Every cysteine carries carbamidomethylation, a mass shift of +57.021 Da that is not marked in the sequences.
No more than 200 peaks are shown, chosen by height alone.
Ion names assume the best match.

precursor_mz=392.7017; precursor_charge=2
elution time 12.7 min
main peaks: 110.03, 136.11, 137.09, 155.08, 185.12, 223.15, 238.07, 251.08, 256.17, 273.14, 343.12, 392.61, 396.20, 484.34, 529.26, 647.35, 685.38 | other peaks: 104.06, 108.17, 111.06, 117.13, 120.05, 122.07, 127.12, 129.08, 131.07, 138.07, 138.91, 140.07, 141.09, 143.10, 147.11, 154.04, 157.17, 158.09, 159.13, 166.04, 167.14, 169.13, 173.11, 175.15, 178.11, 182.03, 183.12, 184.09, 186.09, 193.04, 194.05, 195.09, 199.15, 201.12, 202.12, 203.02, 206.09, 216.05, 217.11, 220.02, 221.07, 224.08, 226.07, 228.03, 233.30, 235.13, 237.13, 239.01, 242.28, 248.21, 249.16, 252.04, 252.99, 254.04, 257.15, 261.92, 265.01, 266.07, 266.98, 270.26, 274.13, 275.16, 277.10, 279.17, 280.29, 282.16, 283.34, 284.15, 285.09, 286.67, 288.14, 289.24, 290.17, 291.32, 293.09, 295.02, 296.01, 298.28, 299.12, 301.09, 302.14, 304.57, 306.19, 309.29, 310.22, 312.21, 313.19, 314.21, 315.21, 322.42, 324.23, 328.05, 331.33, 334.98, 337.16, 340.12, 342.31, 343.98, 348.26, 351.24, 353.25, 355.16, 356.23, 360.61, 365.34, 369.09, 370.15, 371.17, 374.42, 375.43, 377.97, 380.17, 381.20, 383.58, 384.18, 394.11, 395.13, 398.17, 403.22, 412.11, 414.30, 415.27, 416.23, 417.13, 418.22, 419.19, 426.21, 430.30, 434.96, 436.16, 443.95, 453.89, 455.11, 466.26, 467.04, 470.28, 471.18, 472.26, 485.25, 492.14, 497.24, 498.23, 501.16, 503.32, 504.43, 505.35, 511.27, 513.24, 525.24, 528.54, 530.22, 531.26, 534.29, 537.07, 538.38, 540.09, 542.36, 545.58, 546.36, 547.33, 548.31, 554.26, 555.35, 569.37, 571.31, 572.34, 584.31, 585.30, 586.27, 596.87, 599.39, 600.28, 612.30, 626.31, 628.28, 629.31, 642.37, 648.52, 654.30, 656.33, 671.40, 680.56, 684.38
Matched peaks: nothing assigned
Interpretation: no confident match

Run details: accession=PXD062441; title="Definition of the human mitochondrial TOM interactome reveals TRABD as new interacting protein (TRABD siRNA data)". Organism of origin: Homo sapiens. Recorded for this sample: strain: HEK293 Flp-In T-REx; material: whole cell lysate; medium: SILAC DMEM high glucose with 10% dialyzed FBS; time: 72 h after siRNA transfection; silac mix: TRABD siRNA versus non-targeting siRNA. Proteolytic enzyme: trypsin. Data were collected with HCD fragmentation on Orbitrap Ascend.